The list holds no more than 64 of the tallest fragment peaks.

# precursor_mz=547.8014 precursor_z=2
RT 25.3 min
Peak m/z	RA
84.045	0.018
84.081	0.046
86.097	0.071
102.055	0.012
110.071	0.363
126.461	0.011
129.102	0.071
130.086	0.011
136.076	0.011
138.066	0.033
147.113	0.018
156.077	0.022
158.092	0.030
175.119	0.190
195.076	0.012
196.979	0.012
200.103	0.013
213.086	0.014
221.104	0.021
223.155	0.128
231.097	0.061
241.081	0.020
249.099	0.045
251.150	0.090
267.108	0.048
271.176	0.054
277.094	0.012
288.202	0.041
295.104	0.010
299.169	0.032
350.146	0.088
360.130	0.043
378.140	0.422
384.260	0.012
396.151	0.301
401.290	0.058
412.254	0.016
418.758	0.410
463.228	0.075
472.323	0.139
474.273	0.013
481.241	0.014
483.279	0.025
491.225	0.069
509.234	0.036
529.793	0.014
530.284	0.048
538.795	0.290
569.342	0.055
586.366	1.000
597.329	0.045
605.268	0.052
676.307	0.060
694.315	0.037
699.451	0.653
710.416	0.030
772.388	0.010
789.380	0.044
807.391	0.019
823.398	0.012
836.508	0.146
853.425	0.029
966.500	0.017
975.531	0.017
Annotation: 175.119: y1, 288.202: y2, 401.290: y3, 472.323: y4, 586.366: y5, 699.451: y6, 836.508: y7, 418.758: y7++, 483.279: y8++, 396.151: b3, 509.234: b4, 694.315: b6, 807.391: b7, 158.092: y1-NH3, 271.176: y2-NH3, 384.260: y3-NH3, 569.342: y5-NH3, 474.273: y8-H2O++, 241.081: b2-H2O, 378.140: b3-H2O, 491.225: b4-H2O, 605.268: b5-H2O, 676.307: b6-H2O, 789.380: b7-H2O, 102.055: a1, 231.097: a2, 481.241: a4, 538.795: p-H2O++, 223.155: int(HI-CO), 249.099: int(EH-H2O), 251.150: int(HI), 267.108: int(EH), 299.169: int(INA), 412.254: int(INAL), 84.045: imm. E-H2O, 86.097: imm. L/I, 110.071: imm. H
Call: EEHINALIR [99%]
Modifications: none
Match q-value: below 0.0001
Protein match: 60S ribosomal protein L7 (SMACR_02108, A0A8S8ZG88)
Location: 237-245
Protein's organism: Sordaria macrospora

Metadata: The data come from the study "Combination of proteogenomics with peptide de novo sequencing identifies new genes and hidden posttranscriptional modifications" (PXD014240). In terms of species, the sample is from Sordaria macrospora. Conditions of this sample: strain: R19027 (wild type); genotype: wild type; genome: PRJNA391581; material: mycelium; time: 7 days; medium: BMM liquid medium; method: trypsin digestion, pH 8. Digestion protease: trypsin.